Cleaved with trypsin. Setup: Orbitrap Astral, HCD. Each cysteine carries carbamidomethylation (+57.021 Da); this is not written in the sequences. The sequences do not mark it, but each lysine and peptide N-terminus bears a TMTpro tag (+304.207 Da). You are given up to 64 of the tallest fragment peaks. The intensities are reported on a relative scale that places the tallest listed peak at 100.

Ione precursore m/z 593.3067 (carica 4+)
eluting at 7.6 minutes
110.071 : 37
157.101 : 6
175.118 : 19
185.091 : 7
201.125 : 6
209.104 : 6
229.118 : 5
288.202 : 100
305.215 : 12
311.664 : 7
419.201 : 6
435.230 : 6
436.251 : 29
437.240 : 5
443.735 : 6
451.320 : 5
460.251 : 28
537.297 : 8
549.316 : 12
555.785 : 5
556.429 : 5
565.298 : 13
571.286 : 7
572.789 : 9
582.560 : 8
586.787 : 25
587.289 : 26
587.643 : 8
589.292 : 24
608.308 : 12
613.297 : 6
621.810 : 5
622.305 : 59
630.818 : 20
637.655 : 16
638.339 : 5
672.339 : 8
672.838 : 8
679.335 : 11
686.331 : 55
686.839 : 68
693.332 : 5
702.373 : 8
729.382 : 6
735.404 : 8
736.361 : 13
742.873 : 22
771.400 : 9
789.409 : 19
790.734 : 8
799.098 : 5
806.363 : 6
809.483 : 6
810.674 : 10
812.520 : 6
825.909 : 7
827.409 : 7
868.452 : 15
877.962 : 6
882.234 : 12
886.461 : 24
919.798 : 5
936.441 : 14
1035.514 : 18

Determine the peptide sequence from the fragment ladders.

Precursor: m/z 593.3067; charge: 4+; neutral mass: 2369.198 Da.

y ladder, read from the C-terminal end, beginning with water plus a proton (19.018):
y1 175.118: +156.100 = R
y2 288.202: +113.084 = L/I
y4 460.251: +172.049 = possibly D + G
y5 589.292: +129.041 = E
y6 702.373: +113.081 = L/I
y7 789.409: +87.036 = S
y8 886.461: +97.052 = P
From the last y ion up to MH+: 1483.74 = residues left unassigned

Take a proton (1.007) as the start and read the b series from the N-terminus:
b1 436.251: +435.244 = M with the terminal +304.21
b2 565.298: +129.047 = E
b(n) 679.335: +114.037 = tentatively N, or G + G
b(n) 736.361: +57.026 = G
b(n) 936.441: +200.080 = possibly A + E
b(n) 1035.514: +99.073 = V

Across the two ladders, b 1035.514 to the complement of y 886.461: 449.24 = residues left unassigned

So far the sequence reads ME(114.037 Da)G(200.080 Da)V(449.24 Da)PSLE(172.049 Da)LR, with masses in place of the unread parts. Leu and Ile weigh the same, so both are written L.

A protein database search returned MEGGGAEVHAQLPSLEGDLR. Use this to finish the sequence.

GG accounts for the 114.037 gap (calc. 114.043).
AE accounts for the 200.080 gap (calc. 200.080).
HAQL accounts for the 449.24 gap (calc. 449.239).
GD accounts for the 172.049 gap (calc. 172.048).
Total: 2369.197 Da calculated, 2369.198 Da from the precursor.

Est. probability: 99%
Assignments:
* 110.071 = imm H
* 175.118 = y(1)
* 185.091 = int. PS
* 201.125 = int. SL
* 209.104 = int. HA
* 229.118 = int. EV
* 288.202 = y(2)
* 305.215 = whole tag
* 436.251 = b(1)
* 443.735 = y(8) 2+
* 460.251 = y(4)
* 537.297 = a(2)
* 565.298 = b(2)
* 571.286 = y(5)-H2O
* 586.787 = b(9) 2+
* 587.289 = b(9) 2+ 13C
* 589.292 = y(5)
* 613.297 = b(10)-H2O 2+
* 622.305 = b(10) 2+
* 679.335 = b(4)
* 686.331 = b(11) 2+
* 686.839 = b(11) 2+ 13C
* 702.373 = y(6)
* 736.361 = b(5)
* 742.873 = b(12) 2+
* 771.400 = y(7)-H2O
* 789.409 = y(7)
* 790.734 = precursor 3+
* 825.909 = b(14)-H2O 2+
* 868.452 = y(8)-H2O
* 886.461 = y(8)
* 936.441 = b(7)
* 1035.514 = b(8)